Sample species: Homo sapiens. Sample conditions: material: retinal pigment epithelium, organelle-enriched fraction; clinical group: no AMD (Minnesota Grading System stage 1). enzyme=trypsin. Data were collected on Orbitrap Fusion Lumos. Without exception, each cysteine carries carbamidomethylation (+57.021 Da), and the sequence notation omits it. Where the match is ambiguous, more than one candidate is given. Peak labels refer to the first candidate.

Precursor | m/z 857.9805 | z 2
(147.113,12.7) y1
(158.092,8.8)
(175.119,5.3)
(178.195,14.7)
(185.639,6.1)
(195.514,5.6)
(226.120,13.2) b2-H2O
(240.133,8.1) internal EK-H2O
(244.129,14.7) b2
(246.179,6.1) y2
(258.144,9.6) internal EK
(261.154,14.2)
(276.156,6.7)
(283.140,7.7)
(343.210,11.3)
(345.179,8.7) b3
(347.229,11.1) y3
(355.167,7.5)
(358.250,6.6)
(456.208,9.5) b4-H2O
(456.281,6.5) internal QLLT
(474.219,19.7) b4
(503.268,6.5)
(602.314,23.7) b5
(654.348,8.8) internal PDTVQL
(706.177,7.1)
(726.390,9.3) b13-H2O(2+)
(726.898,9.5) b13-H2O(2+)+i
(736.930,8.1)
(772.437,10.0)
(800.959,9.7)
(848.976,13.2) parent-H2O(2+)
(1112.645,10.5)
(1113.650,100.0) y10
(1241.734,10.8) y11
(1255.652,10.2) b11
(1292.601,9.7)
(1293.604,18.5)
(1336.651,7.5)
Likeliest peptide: DKTEKPDTVQLLTVK (confidence 99%)
Elemental formula: C75H131N19O26
Mass error: -2.8 ppm
Explained intensity: 63%
Source protein: A-kinase anchor protein 12 (AKAP12, Q02952)
Protein's organism: Homo sapiens